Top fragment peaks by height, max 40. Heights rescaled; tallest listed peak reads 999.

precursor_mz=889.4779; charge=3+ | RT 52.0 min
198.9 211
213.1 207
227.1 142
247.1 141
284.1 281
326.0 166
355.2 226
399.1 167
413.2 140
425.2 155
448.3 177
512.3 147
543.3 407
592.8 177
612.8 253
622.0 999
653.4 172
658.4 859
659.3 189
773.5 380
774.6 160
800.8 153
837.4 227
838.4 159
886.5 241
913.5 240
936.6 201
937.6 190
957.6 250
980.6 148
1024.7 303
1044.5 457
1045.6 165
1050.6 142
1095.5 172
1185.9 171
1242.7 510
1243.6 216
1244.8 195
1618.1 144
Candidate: VLAVEPEVVLMDEPTSALDPISTLK
Match probability: 99%
Could also be: none
Monoisotopic mass: 2665.4136 Da
Error: -0.6 ppm
Bond coverage: 12 of 24
Taxon: Ruminiclostridium cellulolyticum
Measured neutral mass: 2665.412 Da
Residues whose order the peaks leave open: V1-L2, V4-E5, P6-V8, L10-E13, P14-T15, P20-I21, S22-K25
Ions assigned: 213.1 b2 | 284.1 b3 | 355.2 a4 | 448.3 y4 | 512.3 b5 | 543.3 y5-H2O | 612.8 y12-H2O^2 | 622.0 y12^2 | 658.4 y6 | 659.3 y6 13C | 773.5 y7 | 774.6 y7 13C | 837.4 b8 | 886.5 y8 | 936.6 b9 | 957.6 y9 | 1044.5 y10 | 1045.6 y10 13C | 1242.7 y12 | 1243.6 y12 13C

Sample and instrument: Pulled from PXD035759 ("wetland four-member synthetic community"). A four-species synthetic wetland community (cellulolytic fermenter, sulfate reducer, hydrogenotrophic and acetoclastic methanogens) was grown on cellulose for 7 days, with or without daily sulfate addition, to study cross-feeding and the response to sulfate intrusion. Conditions of this sample: organism: Ruminiclostridium cellulolyticum + Desulfovibrio vulgaris + Methanospirillum hungatei + Methanosaeta concilii; strain: H10 + Hildenborough + JF-1 + GP6; material: cells (quad-culture cell pellet); medium: modified VM medium with 10 g/L cellulose. Digestion enzyme: trypsin. The instrument was LTQ Orbitrap Elite, and the fragmentation method was HCD. The fragment scans are low resolution (about ±0.5 m/z).